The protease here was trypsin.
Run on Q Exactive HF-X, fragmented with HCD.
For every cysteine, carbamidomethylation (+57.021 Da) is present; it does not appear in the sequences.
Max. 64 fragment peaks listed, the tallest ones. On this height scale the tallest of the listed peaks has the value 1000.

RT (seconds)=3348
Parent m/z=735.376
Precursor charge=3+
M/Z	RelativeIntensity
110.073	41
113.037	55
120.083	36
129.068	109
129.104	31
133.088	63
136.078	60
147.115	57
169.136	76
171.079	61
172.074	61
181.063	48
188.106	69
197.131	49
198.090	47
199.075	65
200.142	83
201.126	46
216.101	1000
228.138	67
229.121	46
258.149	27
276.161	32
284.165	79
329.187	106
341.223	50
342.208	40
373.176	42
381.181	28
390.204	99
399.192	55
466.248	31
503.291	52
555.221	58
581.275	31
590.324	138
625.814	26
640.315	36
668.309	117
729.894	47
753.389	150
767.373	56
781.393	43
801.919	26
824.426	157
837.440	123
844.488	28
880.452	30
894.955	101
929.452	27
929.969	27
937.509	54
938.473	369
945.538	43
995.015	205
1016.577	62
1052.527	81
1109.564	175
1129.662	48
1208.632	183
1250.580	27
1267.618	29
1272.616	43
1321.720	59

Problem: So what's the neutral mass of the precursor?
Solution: Evaluating 3 × (m/z − 1.00728) gives 2203.106 Da.

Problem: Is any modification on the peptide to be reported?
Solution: The answer is no.

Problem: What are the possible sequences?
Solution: TNISDAGSHIVGDIAYSLNEK
P(correct): 99%

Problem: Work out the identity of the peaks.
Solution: 110.073 is imm. H | 129.068 is internal AG | 129.104 is y1-H2O+ | 136.078 is imm. Y | 147.115 is y1+ | 188.106 is a2+ | 198.090 is b2-H2O+ | 199.075 is b2-NH3+ | 200.142 is internal NI-CO | 201.126 is internal IS | 216.101 is b2+ | 228.138 is internal NI | 229.121 is internal DI | 258.149 is y2-H2O+ | 276.161 is y2+ | 329.187 is b3+ | 373.176 is y3-NH3+ | 390.204 is y3+ | 399.192 is b4-NH3+ | 503.291 is y4+ | 590.324 is y5+ | 729.894 is y13++ | 753.389 is y6+ | 801.919 is y15++ | 824.426 is y7+ | 837.440 is y16++ | 894.955 is y17++ | 937.509 is y8+ | 938.473 is y18++ | 995.015 is y19++ | 1109.564 is y10+ | 1208.632 is y11+ | 1250.580 is b13-NH3+ | 1267.618 is b13+ | 1321.720 is y12+